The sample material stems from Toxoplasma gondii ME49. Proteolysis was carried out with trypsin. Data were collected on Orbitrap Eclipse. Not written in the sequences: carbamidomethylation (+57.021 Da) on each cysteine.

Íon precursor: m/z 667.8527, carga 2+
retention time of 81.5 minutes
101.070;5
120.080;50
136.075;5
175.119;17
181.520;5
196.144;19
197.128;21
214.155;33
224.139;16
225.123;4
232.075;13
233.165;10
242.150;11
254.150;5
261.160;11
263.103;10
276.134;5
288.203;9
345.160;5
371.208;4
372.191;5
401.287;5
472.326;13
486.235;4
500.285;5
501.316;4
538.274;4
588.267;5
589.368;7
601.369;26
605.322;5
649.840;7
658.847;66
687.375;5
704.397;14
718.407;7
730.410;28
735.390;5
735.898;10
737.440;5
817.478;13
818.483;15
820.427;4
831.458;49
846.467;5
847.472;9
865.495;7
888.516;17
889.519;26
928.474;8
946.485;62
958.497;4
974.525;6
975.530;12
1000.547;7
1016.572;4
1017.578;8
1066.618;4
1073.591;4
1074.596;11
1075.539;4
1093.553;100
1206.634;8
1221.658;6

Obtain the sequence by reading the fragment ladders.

With m/z 667.8527 and charge 2+, the precursor has a neutral mass of 1333.691 Da.

y-ion series, C-terminus onward, starting at 19.018 (water plus a proton):
y1 175.119: +156.101 = R
y2 288.203: +113.084 = L/I
y3 401.287: +113.084 = L/I
y4 472.326: +71.039 = A
y5 601.369: +129.043 = E
y6 730.410: +129.041 = E
y7 831.458: +101.048 = T
y8 946.485: +115.027 = D
y9 1093.553: +147.068 = F
y10 1206.634: +113.081 = L/I
What is left from the last y ion to MH+: 128.06 = Q

The peptide assignment is QLFDTEEALLR, for which the calculated mass is 1333.688 Da. The mass differences alone cannot distinguish L from I.

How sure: 99%
Fragment annotation:
175.119 y1
288.203 y2
401.287 y3
472.326 y4
601.369 y5
730.410 y6
831.458 y7
946.485 y8
1093.553 y9
1206.634 y10
242.150 b2
928.474 y8-H2O
1075.539 y9-H2O
538.274 y9-H2O++
224.139 b2-H2O
225.123 b2-NH3
371.208 b3-H2O
372.191 b3-NH3
486.235 b4-H2O
588.267 b5-NH3
101.070 a1
214.155 a2
658.847 p-H2O++
233.165 internal LF-CO
261.160 internal LF
263.103 internal FD
120.080 imm F